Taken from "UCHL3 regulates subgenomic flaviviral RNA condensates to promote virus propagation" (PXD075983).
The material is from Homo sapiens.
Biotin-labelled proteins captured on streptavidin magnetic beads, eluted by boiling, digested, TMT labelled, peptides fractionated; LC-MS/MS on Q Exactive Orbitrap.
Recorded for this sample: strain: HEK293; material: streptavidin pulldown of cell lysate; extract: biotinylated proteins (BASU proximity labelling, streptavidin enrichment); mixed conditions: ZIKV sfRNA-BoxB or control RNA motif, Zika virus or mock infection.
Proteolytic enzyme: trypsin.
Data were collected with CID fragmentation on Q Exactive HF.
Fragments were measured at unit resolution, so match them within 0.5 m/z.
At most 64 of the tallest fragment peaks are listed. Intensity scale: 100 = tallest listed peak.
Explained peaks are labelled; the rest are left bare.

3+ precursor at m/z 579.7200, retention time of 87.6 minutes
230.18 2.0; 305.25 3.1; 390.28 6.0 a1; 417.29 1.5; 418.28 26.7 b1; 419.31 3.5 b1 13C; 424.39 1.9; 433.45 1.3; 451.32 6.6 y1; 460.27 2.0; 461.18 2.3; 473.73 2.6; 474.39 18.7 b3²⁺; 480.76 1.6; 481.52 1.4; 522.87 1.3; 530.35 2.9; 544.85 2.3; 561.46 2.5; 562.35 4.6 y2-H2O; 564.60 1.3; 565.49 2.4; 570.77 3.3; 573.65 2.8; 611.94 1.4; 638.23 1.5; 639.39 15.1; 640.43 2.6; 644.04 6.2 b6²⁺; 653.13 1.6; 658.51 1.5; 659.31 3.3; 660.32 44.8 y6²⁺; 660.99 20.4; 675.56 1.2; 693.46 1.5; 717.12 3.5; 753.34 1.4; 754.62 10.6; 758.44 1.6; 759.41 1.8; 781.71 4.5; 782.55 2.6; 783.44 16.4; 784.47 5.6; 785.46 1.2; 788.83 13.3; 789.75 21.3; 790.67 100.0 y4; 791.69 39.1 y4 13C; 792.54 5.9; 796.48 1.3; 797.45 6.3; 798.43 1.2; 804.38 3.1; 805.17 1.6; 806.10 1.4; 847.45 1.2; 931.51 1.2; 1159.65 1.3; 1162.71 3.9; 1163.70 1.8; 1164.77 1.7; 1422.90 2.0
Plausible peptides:
1. [TMTpro]-LPK[TMTpro]PLEK[TMTpro] (prob. 0.98)
Calculated monoisotopic mass: 1736.1382 Da
Precursor error: -0.0 ppm
From protein: G2/mitotic-specific cyclin-B1 (CCNB1, P14635)
Protein's organism: Homo sapiens
Observed mass: 1736.138 Da
Order not fixed by the main ion series: P2-K3, P4-E6